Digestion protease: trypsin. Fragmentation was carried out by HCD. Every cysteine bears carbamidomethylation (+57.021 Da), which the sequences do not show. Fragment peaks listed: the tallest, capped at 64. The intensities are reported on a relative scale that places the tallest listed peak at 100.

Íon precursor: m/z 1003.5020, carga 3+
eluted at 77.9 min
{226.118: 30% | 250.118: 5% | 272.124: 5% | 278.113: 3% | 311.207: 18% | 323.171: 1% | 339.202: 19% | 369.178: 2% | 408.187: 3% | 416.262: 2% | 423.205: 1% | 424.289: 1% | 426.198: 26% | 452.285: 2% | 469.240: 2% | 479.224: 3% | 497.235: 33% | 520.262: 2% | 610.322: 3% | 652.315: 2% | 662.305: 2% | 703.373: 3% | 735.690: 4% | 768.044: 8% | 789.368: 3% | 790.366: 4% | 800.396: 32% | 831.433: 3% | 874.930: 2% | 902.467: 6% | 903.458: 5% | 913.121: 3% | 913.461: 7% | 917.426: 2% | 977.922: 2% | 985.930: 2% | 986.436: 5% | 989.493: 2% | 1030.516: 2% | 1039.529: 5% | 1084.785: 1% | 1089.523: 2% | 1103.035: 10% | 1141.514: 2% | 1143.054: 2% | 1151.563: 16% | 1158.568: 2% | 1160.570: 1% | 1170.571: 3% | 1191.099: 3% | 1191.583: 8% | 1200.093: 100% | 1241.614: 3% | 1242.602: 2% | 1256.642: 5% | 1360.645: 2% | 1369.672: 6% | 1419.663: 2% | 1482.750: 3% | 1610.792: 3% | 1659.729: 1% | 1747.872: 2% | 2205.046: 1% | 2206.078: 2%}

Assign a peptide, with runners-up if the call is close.
(+43.01)-DLPGAIPPPMSAAHQLQAMHAQSAELQR (confident, 99%)

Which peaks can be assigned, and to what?
int. PGA (226.118) | b2 (272.124) | int. LPGA (339.202) | b3 (369.178) | b4-H2O (408.187) | y3 (416.262) | int. PPPM (423.205) | b4 (426.198) | a5 (469.240) | b5-H2O (479.224) | b5 (497.235) | y9++ (520.262) | b6 (610.322) | y6 (703.373) | y7 (831.433) | y8 (902.467) | y26+++ (913.121) | y26+++ isotope (913.461) | y9 (1039.529) | b21++ (1089.523) | y20++ (1103.035) | y21-NH3++ (1143.054) | y21++ (1151.563) | y10 (1170.571) | y22-H2O++ (1191.099) | y22-NH3++ (1191.583) | y22++ (1200.093) | y11 (1241.614) | y23++ (1256.642) | y12 (1369.672) | y13 (1482.750) | y14 (1610.792) | y15 (1747.872) | y20 (2205.046)